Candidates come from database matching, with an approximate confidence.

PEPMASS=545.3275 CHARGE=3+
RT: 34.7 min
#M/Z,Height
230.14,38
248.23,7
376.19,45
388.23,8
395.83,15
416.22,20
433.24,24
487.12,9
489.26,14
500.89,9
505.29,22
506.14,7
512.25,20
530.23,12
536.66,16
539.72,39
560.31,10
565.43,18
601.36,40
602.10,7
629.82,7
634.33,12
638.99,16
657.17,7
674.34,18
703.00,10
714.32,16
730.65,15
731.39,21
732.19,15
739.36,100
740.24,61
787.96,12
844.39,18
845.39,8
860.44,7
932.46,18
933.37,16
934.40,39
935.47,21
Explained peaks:
y1 +K[TMT6plex]: 376.19
y2 +E: 505.29
y3 +E: 634.33
y5 +PL: 844.39
y6^2 +K[TMT6plex]: 601.36
y8^2 +FE: 739.36
b3 +RFE: 433.24
b4^2 +K[TMT6plex]: 395.83
b6^2 +PL: 500.89
b7^2 +E: 565.43
b8^2 +E: 629.82
b3-17: 416.22
p-18^3: 539.72
y2 isotope: 506.14
y5 isotope: 845.39
Ranked matches:
* RFEK[TMT6plex]PLEEK[TMT6plex] (99%)
Modified residues: a TMT 6/10/11-plex tag on K4 and a TMT 6/10/11-plex tag on K9 | Theoretical neutral mass: 1632.9605 Da | Explained intensity: 47% | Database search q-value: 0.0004 | Taxon: Homo sapiens | Precursor neutral mass: 1632.961 Da | Order not shown by the fragments: F2-E3, P5-L6

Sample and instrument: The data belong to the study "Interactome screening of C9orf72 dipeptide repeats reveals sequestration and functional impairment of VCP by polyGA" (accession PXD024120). Sample species: Homo sapiens. The study maps the proximity interactomes of the five C9orf72 dipeptide repeat proteins (polyGA, polyGR, polyPR, polyPA, polyGP; 125 repeats) fused to BioID2 and overexpressed in HEK293T cells, compared with BioID2 alone. Biotinylated proteins were pulled down with streptavidin and quantified in triplicate by TMT multiplexing, and the polyGA–VCP interaction was followed up. The sample: strain: HEK293T; material: cells; extract: streptavidin pull-down of biotinylated proteins; mixed conditions: BioID2 alone, BioID2-polyGP, -polyGA, -polyPA, -polyGR, -polyPR, pools. The proteins underwent trypsin digestion. These are CID spectra acquired on Orbitrap Fusion Lumos. Expect fragment mass errors of up to 0.5 m/z.